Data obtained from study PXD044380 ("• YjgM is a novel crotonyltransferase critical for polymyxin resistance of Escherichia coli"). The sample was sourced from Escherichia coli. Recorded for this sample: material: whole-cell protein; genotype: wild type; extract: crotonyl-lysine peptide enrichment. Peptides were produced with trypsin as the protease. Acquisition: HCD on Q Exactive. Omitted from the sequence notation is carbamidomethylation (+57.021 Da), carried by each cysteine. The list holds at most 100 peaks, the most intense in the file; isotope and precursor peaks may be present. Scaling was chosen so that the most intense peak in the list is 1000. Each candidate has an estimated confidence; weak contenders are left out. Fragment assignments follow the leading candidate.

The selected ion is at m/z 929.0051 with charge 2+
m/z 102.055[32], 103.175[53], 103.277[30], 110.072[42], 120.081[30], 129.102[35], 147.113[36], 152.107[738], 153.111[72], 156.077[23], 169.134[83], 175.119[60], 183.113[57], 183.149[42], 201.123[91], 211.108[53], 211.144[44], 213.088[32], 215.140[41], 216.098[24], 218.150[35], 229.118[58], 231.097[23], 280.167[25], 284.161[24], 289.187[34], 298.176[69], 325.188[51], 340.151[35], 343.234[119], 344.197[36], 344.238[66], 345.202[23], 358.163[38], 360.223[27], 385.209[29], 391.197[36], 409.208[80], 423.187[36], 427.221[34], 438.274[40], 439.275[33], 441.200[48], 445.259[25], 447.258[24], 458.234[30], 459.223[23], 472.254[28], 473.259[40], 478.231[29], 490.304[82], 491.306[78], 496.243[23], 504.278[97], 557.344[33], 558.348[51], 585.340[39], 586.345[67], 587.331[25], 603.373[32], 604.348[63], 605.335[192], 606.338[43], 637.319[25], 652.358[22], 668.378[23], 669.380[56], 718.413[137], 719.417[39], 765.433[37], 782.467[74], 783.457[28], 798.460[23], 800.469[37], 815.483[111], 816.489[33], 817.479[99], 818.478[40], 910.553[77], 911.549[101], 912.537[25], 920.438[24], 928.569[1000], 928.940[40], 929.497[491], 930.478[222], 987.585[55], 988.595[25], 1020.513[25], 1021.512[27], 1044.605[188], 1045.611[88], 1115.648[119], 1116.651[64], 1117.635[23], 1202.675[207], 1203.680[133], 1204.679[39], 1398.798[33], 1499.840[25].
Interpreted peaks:
- 1202.675: y14
- 1044.605: y12
- 718.413: y8
- 1203.680: y14 M+1
- 1115.648: y13
- 817.479: y9
- 504.278: y6
- 201.123: a2
- 1045.611: y12 M+1
- 409.208: internal ETK(cr)-18
- 1116.651: y13 M+1
- 229.118: b2
- 987.585: y11
- 211.108: b2-18
- 441.200: b4-18
- 818.478: y9 M+1
- 719.417: y8 M+1
- 1204.679: y14 M+2
- 358.163: b3
- 147.113: y1
- 340.151: b3-18
- 218.150: y2
- 129.102: y1-18
- 289.187: y3
- 427.221: internal ETK(cr)
- 1398.798: y15
- 102.055: a1
- 385.209: internal TK(cr)S
- 360.223: y4
- 988.595: y11 M+1
- 637.319: b5-18
- 1499.840: y16
- 216.098: internal SAG
- 447.258: y5
Putative IDs:
1. EVETK(cr)SAGGIVLTGSAAAK: 99%
Precursor error: +3.5 ppm; Matched intensity: 29%; Bond coverage: 15 of 18; Organism: Escherichia coli; Order taken from the database: E1-V2, G9-I10, L12-T13